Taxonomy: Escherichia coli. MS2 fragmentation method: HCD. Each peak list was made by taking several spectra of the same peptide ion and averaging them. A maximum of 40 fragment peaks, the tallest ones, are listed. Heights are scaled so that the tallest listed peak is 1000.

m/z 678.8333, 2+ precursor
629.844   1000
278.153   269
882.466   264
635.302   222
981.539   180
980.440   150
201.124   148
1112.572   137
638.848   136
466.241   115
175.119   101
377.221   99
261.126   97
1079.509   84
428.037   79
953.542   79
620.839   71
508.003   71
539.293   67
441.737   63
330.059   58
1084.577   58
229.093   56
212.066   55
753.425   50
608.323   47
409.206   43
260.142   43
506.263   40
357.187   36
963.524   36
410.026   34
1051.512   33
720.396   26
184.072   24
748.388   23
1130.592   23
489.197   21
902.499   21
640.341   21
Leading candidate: AERLS(ph)TLEVMK
Match confidence: 95%
Other possibilities: none
Modifications: phosphorylation on S5; Chemical formula: C54H98N15O21PS; Theoretical neutral mass: 1355.6520 Da; Explained intensity: 64%; Taxon: Escherichia coli
Fragment annotation: 260.142: y2-H2O; 261.126: y2-NH3; 278.153: y2; 357.187: b3; 377.221: y3; 441.737: b8-H3PO4(2+); 506.263: y4; 539.293: b5-H3PO4; 629.844: precursor-H3PO4(2+); 640.341: b6-H3PO4; 720.396: y6; 753.425: b7-H3PO4; 882.466: b8-H3PO4; 902.499: y8-H3PO4; 980.440: b8; 981.539: b9-H3PO4; 1051.512: a9; 1079.509: b9; 1112.572: b10-H3PO4